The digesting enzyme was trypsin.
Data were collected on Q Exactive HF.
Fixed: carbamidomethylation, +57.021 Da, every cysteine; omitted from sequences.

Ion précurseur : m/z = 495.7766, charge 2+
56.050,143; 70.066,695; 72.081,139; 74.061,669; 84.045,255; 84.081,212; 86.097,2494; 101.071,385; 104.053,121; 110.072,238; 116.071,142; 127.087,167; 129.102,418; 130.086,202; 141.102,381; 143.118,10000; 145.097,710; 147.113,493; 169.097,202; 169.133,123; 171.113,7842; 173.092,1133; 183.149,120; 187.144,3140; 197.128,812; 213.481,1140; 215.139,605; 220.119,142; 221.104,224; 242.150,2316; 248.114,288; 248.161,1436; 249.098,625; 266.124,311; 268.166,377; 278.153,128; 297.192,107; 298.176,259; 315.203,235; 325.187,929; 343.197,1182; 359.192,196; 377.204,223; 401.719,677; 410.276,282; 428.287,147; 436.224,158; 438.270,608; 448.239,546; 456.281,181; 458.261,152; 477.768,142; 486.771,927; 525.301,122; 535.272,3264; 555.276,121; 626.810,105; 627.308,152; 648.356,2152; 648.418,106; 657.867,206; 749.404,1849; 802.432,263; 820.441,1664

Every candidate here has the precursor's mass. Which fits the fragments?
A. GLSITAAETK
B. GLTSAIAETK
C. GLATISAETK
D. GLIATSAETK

The answer is C. The b and y ion matches total 6 for A, 7 for B, 12 for C and 8 for D.

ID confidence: secure, 99%
Matched peaks: a2+ at 143.118 | b2+ at 171.113 | y5+ at 535.272 | internal TI-CO at 187.144 | immonium L/I at 86.097 | b3+ at 242.150 | y6+ at 648.356 | y7+ at 749.404 | y8+ at 820.441 | y2+ at 248.161 | b4+ at 343.197 | internal AT at 173.092 | b4-H2O+ at 325.187 | precursor-H2O++ at 486.771 | internal TI-H2O at 197.128 | internal AT-CO at 145.097 | y8-H2O++ at 401.719 | immonium T at 74.061 | b5-H2O+ at 438.270 | internal TI at 215.139 | y4+ at 448.239 | y1+ at 147.113 | y1-H2O+ at 129.102 | y8-H2O+ at 802.432 | immonium E-H2O at 84.045 | a4+ at 315.203 | y3+ at 377.204 | immonium K-NH3 at 84.081 | y1-NH3+ at 130.086 | y3-H2O+ at 359.192 | b5+ at 456.281 | y9-H2O++ at 458.261 | a5+ at 428.287 | b6-H2O+ at 525.301